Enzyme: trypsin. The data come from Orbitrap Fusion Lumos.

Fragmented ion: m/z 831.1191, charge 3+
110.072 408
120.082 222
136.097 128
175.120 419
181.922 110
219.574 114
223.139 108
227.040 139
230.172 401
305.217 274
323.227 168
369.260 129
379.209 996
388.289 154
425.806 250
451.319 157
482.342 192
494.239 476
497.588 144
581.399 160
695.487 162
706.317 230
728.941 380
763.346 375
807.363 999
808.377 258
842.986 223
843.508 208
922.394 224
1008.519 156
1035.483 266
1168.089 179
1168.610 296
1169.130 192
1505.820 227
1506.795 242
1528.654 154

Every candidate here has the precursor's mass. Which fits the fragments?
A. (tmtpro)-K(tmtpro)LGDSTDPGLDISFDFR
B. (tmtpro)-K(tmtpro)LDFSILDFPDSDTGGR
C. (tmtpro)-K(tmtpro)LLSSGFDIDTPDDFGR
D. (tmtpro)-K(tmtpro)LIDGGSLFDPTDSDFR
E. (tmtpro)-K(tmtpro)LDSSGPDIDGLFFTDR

Which one? C, (tmtpro)-K(tmtpro)LLSSGFDIDTPDDFGR.

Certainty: 99%
Fragment matches: imm F (120.082), y(1) (175.120), tag ion (305.217), b(1) 2+ (369.260), y(3) (379.209), b(2) 2+ (425.806), b(3) 2+ (482.342), y(4) (494.239), y(6) (706.317), b(8) 2+ (728.941), y(7) (807.363), b(10) 2+ (842.986), y(8) (922.394), y(9) (1035.483), y(14) (1528.654)